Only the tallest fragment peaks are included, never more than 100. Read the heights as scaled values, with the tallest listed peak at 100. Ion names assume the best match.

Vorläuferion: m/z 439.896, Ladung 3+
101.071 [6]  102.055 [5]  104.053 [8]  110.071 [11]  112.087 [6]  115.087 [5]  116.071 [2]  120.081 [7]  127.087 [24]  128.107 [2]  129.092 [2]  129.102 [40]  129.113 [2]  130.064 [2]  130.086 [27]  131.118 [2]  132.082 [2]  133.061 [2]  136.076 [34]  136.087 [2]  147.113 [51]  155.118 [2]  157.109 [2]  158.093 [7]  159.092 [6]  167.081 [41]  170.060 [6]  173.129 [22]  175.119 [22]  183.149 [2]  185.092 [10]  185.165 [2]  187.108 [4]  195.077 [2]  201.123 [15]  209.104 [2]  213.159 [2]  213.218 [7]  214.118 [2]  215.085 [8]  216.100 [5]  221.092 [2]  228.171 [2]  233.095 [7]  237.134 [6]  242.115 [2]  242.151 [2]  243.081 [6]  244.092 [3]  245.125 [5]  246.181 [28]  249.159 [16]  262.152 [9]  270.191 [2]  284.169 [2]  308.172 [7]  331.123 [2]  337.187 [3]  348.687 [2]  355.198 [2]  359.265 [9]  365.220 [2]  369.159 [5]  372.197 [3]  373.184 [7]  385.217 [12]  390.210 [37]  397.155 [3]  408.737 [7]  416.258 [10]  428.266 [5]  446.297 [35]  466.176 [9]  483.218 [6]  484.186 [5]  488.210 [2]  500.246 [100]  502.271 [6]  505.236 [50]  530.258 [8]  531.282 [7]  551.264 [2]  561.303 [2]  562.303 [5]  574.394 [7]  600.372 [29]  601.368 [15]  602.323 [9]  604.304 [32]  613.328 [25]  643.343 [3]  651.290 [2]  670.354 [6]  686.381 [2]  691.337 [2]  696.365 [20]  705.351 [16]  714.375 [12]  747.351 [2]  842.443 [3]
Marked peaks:
| m/z | ion |
|---|---|
| 175.119 | y1 |
| 262.152 | y2 |
| 390.210 | y3 |
| 505.236 | y4 |
| 604.304 | y5 |
| 705.351 | y6 |
| 270.191 | b2 |
| 385.217 | b3 |
| 500.246 | b4 |
| 613.328 | b5 |
| 714.375 | b6 |
| 157.109 | y1-H2O |
| 158.093 | y1-NH3 |
| 245.125 | y2-NH3 |
| 372.197 | y3-H2O |
| 373.184 | y3-NH3 |
| 488.210 | y4-NH3 |
| 127.087 | b2-NH3²⁺ |
| 483.218 | b4-NH3 |
| 242.115 | b4-NH3²⁺ |
| 696.365 | b6-H2O |
| 348.687 | b6-H2O²⁺ |
| 129.113 | a1 |
| 686.381 | a6 |
| 331.123 | int(DQS) |
| 101.071 | immonium Q |
| 112.087 | immonium R-NH3 |
What it could be:
1. RIN[Deamidated]DITVDQSR - 0.99
Monoisotopic mass: 1316.6684 Da

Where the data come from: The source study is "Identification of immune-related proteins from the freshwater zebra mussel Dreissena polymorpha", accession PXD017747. Organism: Dreissena polymorpha. Protein digestion was performed with trypsin. Measured on Q Exactive HF.